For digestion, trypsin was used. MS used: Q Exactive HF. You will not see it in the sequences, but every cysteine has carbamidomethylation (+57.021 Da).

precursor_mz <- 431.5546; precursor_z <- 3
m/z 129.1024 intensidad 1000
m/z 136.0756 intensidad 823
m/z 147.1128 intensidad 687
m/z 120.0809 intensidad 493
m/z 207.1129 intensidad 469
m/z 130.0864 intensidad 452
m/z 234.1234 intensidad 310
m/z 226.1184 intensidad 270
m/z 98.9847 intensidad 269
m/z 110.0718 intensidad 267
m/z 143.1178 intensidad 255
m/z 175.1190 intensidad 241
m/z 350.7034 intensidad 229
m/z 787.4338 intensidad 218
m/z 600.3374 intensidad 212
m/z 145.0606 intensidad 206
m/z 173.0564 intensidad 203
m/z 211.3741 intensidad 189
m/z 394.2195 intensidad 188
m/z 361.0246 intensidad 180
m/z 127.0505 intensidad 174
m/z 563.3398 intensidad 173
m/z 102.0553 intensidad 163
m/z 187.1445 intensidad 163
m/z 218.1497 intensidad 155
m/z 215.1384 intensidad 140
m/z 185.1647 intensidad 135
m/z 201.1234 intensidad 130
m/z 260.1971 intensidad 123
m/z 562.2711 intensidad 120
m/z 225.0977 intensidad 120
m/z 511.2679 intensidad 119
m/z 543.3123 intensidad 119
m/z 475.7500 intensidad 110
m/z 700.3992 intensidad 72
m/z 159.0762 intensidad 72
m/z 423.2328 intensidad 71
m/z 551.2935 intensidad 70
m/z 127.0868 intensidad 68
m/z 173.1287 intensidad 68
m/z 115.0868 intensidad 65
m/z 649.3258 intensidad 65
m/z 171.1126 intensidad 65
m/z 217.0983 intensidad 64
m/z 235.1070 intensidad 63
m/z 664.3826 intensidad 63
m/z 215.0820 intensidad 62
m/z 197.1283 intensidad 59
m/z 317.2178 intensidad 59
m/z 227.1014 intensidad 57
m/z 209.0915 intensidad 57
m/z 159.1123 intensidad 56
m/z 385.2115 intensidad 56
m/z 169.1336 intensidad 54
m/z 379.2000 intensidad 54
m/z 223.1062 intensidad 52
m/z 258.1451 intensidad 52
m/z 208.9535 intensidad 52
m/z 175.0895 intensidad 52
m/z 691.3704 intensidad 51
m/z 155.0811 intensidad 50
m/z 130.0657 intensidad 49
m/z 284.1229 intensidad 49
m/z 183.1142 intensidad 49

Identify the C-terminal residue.
Lysine (K).

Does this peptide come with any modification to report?
No, none to report.

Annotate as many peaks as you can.
147.1128 → y1 +K
260.1971 → y2 +I
563.3398 → y5 +TTT
700.3992 → y6 +H
350.7034 → y6++
787.4338 → y7 +S
394.2195 → y7++
475.7500 → y8++ +Y
511.2679 → y9++ +A
173.0564 → b2 +DG
129.1024 → y1-H2O
130.0864 → y1-NH3
385.2115 → y7-H2O++
145.0606 → a2
110.0718 → imm H
136.0756 → imm Y

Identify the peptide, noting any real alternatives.
DGVAYSHTTTIK
Confidence: 0.99

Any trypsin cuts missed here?
Zero.